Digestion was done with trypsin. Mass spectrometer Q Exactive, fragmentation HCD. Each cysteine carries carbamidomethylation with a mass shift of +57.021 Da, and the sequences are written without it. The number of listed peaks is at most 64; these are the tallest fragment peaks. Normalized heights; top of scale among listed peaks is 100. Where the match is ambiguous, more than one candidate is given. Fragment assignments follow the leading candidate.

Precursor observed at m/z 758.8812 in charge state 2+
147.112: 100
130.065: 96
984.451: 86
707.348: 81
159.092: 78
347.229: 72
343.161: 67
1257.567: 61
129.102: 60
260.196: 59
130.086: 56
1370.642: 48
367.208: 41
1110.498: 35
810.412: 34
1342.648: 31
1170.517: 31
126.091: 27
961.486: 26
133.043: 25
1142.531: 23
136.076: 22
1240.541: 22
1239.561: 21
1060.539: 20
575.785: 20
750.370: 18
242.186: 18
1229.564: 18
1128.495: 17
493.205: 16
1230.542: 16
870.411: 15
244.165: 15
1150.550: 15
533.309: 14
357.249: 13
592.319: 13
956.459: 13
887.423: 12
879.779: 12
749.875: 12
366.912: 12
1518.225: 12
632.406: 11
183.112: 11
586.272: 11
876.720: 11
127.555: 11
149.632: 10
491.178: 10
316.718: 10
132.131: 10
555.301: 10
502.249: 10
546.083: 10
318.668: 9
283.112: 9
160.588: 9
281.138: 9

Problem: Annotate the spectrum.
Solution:
147.112 → y(1)
260.196 → y(2)
347.229 → y(3)
533.309 → y(4)
810.412 → y(6)
1150.550 → y(10)
367.208 → b(3)
592.319 → b(6)
707.348 → b(7)
870.411 → b(8)
984.451 → b(9)
1257.567 → b(11)
1370.642 → b(12)
129.102 → y(1)-H2O
130.086 → y(1)-NH3
242.186 → y(2)-H2O
1239.561 → b(11)-H2O
1240.541 → b(11)-NH3
183.112 → a(2)
956.459 → a(9)
1229.564 → a(11)
1342.648 → a(12)
749.875 → precursor-H2O++
750.370 → precursor-NH3++
136.076 → Y immonium
159.092 → W immonium

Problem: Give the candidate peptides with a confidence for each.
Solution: [Gln->pyro-Glu]-QVRPGADYNWSLK [secure, 99%]

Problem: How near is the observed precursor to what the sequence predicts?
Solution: The calculated m/z comes out at 758.8808, for an error of +0.5 ppm.

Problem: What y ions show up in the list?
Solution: y1, y2, y3, y4, y6 and y10.